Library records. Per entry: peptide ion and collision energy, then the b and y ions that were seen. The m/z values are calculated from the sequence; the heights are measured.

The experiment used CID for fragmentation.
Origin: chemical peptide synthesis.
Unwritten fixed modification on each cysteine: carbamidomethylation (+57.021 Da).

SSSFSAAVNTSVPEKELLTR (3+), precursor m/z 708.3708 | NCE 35
| 857.970 | 100 | (y_16^2)
| 974.997 | 61 | (b_19^2)
| 975.021 | 61 | (y_18^2)
| 778.936 | 60 | (y_14^2)
| 814.454 | 48 | (y_15^2)
| 743.417 | 40 | (y_13^2)
| 931.505 | 37 | (y_17^2)
| 693.883 | 27 | (y_12^2)
| 542.822 | 20 | (y_9^2)
| 493.287 | 16 | (y_8^2)
| 851.389 | 9 | (b_9)
| 638.278 | 7 | (b_7)
| 759.472 | 6 | (y_6)
| 567.241 | 6 | (b_6)
| 586.338 | 6 | (y_10^2)
| 636.862 | 4 | (y_11^2)
| 496.204 | 4 | (b_5)
| 737.346 | 3 | (b_8)
| 409.172 | 3 | (b_4)
| 952.437 | 3 | (b_10)
| 1138.537 | 3 | (b_12)
| 631.377 | 3 | (y_5)
| 985.568 | 3 | (y_8)
| 1039.469 | 2 | (b_11)
| 262.103 | 2 | (b_3)
| 924.473 | 2 | (b_18^2)
| 811.389 | 2 | (b_16^2)
| 746.868 | 1 | (b_15^2)
| 316.192 | 1 | (y_5^2)
| 502.335 | 1 | (y_4)
| 1084.636 | 1 | (y_9)
| 389.251 | 1 | (y_3)
| 380.240 | 1 | (y_6^2)
| 867.931 | 1 | (b_17^2)
| 888.515 | 1 | (y_7)
| 1171.668 | 1 | (y_10)
| 1485.827 | 1 | (y_13)
| 1235.590 | 1 | (b_13)
| 276.167 | 1 | (y_2)

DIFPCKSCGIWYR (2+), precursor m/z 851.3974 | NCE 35
| 663.808 | 100 | (y_10^2)
| 737.342 | 47 | (y_11^2)
| 1326.608 | 23 | (y_10)
| 793.884 | 21 | (y_12^2)
| 941.430 | 19 | (y_7)
| 1069.525 | 7 | (y_8)
| 524.262 | 6 | (y_3)
| 615.281 | 6 | (y_9^2)
| 694.367 | 4 | (y_5)
| 1229.555 | 4 | (y_9)
| 338.182 | 2 | (y_2)
| 854.398 | 2 | (y_6)
| 535.266 | 2 | (y_8^2)
| 1008.428 | 2 | (b_8)
| 633.270 | 2 | (b_5)
| 533.228 | 1 | (b_9^2)
| 764.342 | 1 | (b_12^2)
| 1178.533 | 1 | (b_10)
| 761.365 | 1 | (b_6)
| 376.187 | 1 | (b_3)
| 1473.677 | 1 | (y_11)
| 471.219 | 1 | (y_7^2)
| 473.239 | 1 | (b_4)
| 682.810 | 1 | (b_11^2)
| 637.346 | 1 | (y_4)
| 1527.676 | 1 | (b_12)
| 589.770 | 1 | (b_10^2)
| 1065.449 | 1 | (b_9)
| 1364.613 | 1 | (b_11)
| 381.186 | 1 | (b_6^2)

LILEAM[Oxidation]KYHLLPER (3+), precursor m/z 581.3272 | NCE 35
| 758.403 | 100 | (y_12^2)
| 701.861 | 13 | (y_11^2)
| 637.340 | 10 | (y_10^2)
| 401.214 | 8 | (y_3)
| 514.298 | 8 | (y_4)
| 627.382 | 8 | (y_5)
| 558.299 | 8 | (b_9^2)
| 227.175 | 7 | (b_2)
| 601.821 | 4 | (y_9^2)
| 784.431 | 3 | (b_13^2)
| 764.441 | 3 | (y_6)
| 815.470 | 2 | (b_7)
| 671.384 | 2 | (b_11^2)
| 382.724 | 2 | (y_6^2)
| 614.842 | 2 | (b_10^2)
| 528.303 | 2 | (y_8^2)
| 814.945 | 2 | (y_13^2)
| 1115.592 | 2 | (b_9)
| 927.505 | 2 | (y_7)
| 340.259 | 2 | (b_3)
| 469.302 | 1 | (b_4)
| 978.533 | 1 | (b_8)
| 175.119 | 1 | (y_1)
| 464.256 | 1 | (y_7^2)
| 540.339 | 1 | (b_5)
| 314.195 | 1 | (y_5^2)
| 687.375 | 1 | (b_6)
| 1055.600 | 1 | (y_8)
| 1341.760 | 1 | (b_11)
| 201.111 | 1 | (y_3^2)
| 719.910 | 1 | (b_12^2)
| 1228.676 | 1 | (b_10)
| 408.238 | 1 | (b_7^2)
| 304.162 | 1 | (y_2)
| 1273.672 | 1 | (y_10)
| 1202.635 | 1 | (y_9)

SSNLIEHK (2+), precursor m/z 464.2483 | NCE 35
| 526.298 | 100 | (y_4)
| 377.216 | 75 | (y_6^2)
| 753.425 | 54 | (y_6)
| 639.382 | 43 | (y_5)
| 413.214 | 40 | (y_3)
| 402.198 | 39 | (b_4)
| 420.732 | 36 | (y_7^2)
| 289.114 | 26 | (b_3)
| 781.384 | 26 | (b_7)
| 284.172 | 25 | (y_2)
| 175.071 | 16 | (b_2)
| 147.113 | 14 | (y_1)
| 515.282 | 12 | (b_5)
| 644.325 | 8 | (b_6)
| 391.196 | 3 | (b_7^2)
| 840.457 | 2 | (y_7)
| 320.195 | 2 | (y_5^2)

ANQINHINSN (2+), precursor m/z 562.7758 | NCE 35
| 905.459 | 100 | (b_8)
| 791.416 | 64 | (b_7)
| 496.749 | 52 | (b_9^2)
| 698.322 | 51 | (y_6)
| 992.491 | 38 | (b_9)
| 811.406 | 35 | (y_7)
| 220.093 | 31 | (y_2)
| 427.230 | 23 | (b_4)
| 314.146 | 22 | (b_3)
| 470.236 | 19 | (y_8^2)
| 678.332 | 18 | (b_6)
| 584.279 | 17 | (y_5)
| 939.464 | 16 | (y_8)
| 334.136 | 15 | (y_3)
| 453.233 | 12 | (b_8^2)
| 541.273 | 11 | (b_5)
| 527.257 | 9 | (y_9^2)
| 447.220 | 8 | (y_4)
| 186.087 | 7 | (b_2)
| 396.212 | 1 | (b_7^2)
| 406.206 | 1 | (y_7^2)
| 349.664 | 1 | (y_6^2)
| 1053.507 | 1 | (y_9)

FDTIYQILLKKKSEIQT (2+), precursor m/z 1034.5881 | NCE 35
| 975.059 | 100 | (b_16^2)
| 911.030 | 58 | (b_15^2)
| 903.540 | 36 | (y_15^2)
| 961.568 | 30 | (y_8)
| 833.473 | 23 | (y_7)
| 1187.736 | 18 | (y_10)
| 1074.652 | 17 | (y_9)
| 994.524 | 15 | (b_8)
| 705.378 | 15 | (y_6)
| 1491.893 | 13 | (b_12)
| 854.488 | 12 | (b_14^2)
| 1363.798 | 11 | (b_11)
| 1300.820 | 11 | (y_11)
| 768.356 | 10 | (b_6)
| 1107.609 | 9 | (b_9)
| 881.440 | 8 | (b_7)
| 796.475 | 8 | (y_13^2)
| 1821.052 | 5 | (b_15)
| 1707.968 | 5 | (b_14)
| 853.017 | 5 | (y_14^2)
| 1591.942 | 5 | (y_13)
| 1428.878 | 4 | (y_12)
| 746.450 | 4 | (b_12^2)
| 364.150 | 3 | (b_3)
| 640.298 | 3 | (b_5)
| 577.283 | 2 | (y_5)
| 789.966 | 2 | (b_13^2)
| 1578.925 | 2 | (b_13)
| 477.234 | 2 | (b_4)
| 1235.703 | 2 | (b_10)
| 594.372 | 1 | (y_10^2)
| 361.208 | 1 | (y_3)
| 490.251 | 1 | (y_4)
| 682.403 | 1 | (b_11^2)
| 618.355 | 1 | (b_10^2)
| 481.287 | 1 | (y_8^2)
| 1705.026 | 1 | (y_14)

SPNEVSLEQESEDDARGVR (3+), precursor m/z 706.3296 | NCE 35
| 795.871 | 100 | (y_14^2)
| 845.406 | 69 | (y_15^2)
| 966.948 | 35 | (y_17^2)
| 909.927 | 27 | (y_16^2)
| 695.813 | 15 | (y_12^2)
| 752.355 | 13 | (y_13^2)
| 428.178 | 11 | (b_4)
| 527.246 | 10 | (b_5)
| 631.292 | 8 | (y_11^2)
| 502.741 | 6 | (y_9^2)
| 279.677 | 4 | (y_5^2)
| 558.347 | 3 | (y_5)
| 567.263 | 2 | (y_10^2)
| 614.278 | 2 | (b_6)
| 337.191 | 2 | (y_6^2)
| 244.159 | 2 | (y_4^2)
| 673.374 | 2 | (y_6)
| 788.401 | 2 | (y_7)
| 299.135 | 1 | (b_3)
| 331.209 | 1 | (y_3)
| 856.405 | 1 | (b_8)
| 727.362 | 1 | (b_7)
| 1444.607 | 1 | (b_13)
| 1261.577 | 1 | (y_11)
| 893.890 | 1 | (b_16^2)
| 1133.518 | 1 | (y_10)
| 984.463 | 1 | (b_9)
| 459.225 | 1 | (y_8^2)
| 1113.506 | 1 | (b_10)
| 487.310 | 1 | (y_4)
| 1004.476 | 1 | (y_9)
| 274.187 | 1 | (y_2)
| 917.444 | 1 | (y_8)
| 922.401 | 1 | (b_17^2)
| 1329.580 | 1 | (b_12)
| 971.935 | 1 | (b_18^2)

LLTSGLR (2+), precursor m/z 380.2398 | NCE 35
| 533.304 | 100 | (y_5)
| 227.175 | 38 | (b_2)
| 432.257 | 7 | (y_4)
| 328.223 | 6 | (b_3)
| 345.224 | 4 | (y_3)
| 646.388 | 3 | (y_6)
| 267.156 | 2 | (y_5^2)
| 415.255 | 1 | (b_4)
| 585.361 | 1 | (b_6)
| 175.119 | 1 | (y_1)
| 288.203 | 1 | (y_2)
| 472.277 | 1 | (b_5)
| 323.698 | 1 | (y_6^2)
| 216.632 | 1 | (y_4^2)

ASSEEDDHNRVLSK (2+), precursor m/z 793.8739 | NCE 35
| 853.500 | 100 | (y_7)
| 677.305 | 70 | (b_12^2)
| 720.821 | 64 | (b_13^2)
| 968.527 | 39 | (y_8)
| 734.247 | 38 | (b_7)
| 620.763 | 36 | (b_11^2)
| 571.229 | 32 | (b_10^2)
| 1353.603 | 28 | (b_12)
| 716.441 | 24 | (y_6)
| 606.802 | 17 | (y_10^2)
| 871.306 | 16 | (b_8)
| 1240.519 | 16 | (b_11)
| 1083.554 | 13 | (y_9)
| 619.221 | 12 | (b_6)
| 758.355 | 11 | (y_13^2)
| 714.839 | 11 | (y_12^2)
| 1141.450 | 10 | (b_10)
| 602.398 | 7 | (y_5)
| 1212.597 | 7 | (y_10)
| 347.229 | 7 | (y_3)
| 234.145 | 7 | (y_2)
| 542.281 | 6 | (y_9^2)
| 671.323 | 6 | (y_11^2)
| 446.297 | 6 | (y_4)
| 985.349 | 6 | (b_9)
| 375.151 | 4 | (b_4)
| 427.254 | 4 | (y_7^2)
| 504.194 | 4 | (b_5)
| 484.767 | 2 | (y_8^2)
| 1440.635 | 2 | (b_13)
| 436.157 | 1 | (b_8^2)
| 1341.639 | 1 | (y_11)

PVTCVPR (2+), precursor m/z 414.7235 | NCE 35
| 632.318 | 100 | (y_5)
| 272.172 | 34 | (y_2)
| 197.128 | 18 | (b_2)
| 175.119 | 16 | (y_1)
| 531.271 | 12 | (y_4)
| 731.387 | 9 | (y_6)
| 371.240 | 8 | (y_3)
| 557.275 | 7 | (b_5)
| 298.176 | 7 | (b_3)
| 366.197 | 6 | (y_6^2)
| 316.663 | 5 | (y_5^2)
| 458.207 | 4 | (b_4)
| 654.328 | 2 | (b_6)
| 266.139 | 1 | (y_4^2)

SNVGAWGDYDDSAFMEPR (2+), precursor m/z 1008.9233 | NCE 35
| 1402.558 | 100 | (y_12)
| 1588.637 | 53 | (y_13)
| 679.323 | 35 | (y_5)
| 908.386 | 33 | (y_16^2)
| 1230.510 | 26 | (y_10)
| 1067.446 | 25 | (y_9)
| 1745.675 | 25 | (b_16)
| 1345.536 | 20 | (y_11)
| 1716.696 | 17 | (y_15)
| 1616.632 | 16 | (b_15)
| 837.392 | 16 | (y_7)
| 952.419 | 15 | (y_8)
| 401.214 | 14 | (y_3)
| 532.255 | 12 | (y_4)
| 858.852 | 11 | (y_15^2)
| 750.360 | 10 | (y_6)
| 615.289 | 10 | (b_6)
| 615.758 | 10 | (y_10^2)
| 1338.523 | 10 | (b_13)
| 794.822 | 10 | (y_13^2)
| 1180.454 | 9 | (b_11)
| 1485.592 | 8 | (b_14)
| 1659.674 | 7 | (y_14)
| 950.400 | 6 | (b_9)
| 1065.427 | 6 | (b_10)
| 787.337 | 6 | (b_8)
| 429.209 | 5 | (b_5)
| 830.341 | 4 | (y_14^2)
| 1267.486 | 2 | (b_12)
| 672.310 | 2 | (b_7)
| 1842.728 | 1 | (b_17)
| 301.151 | 1 | (b_3)
| 358.172 | 1 | (b_4)
| 534.227 | 1 | (y_9^2)
| 1815.764 | 1 | (y_16)
| 673.272 | 1 | (y_11^2)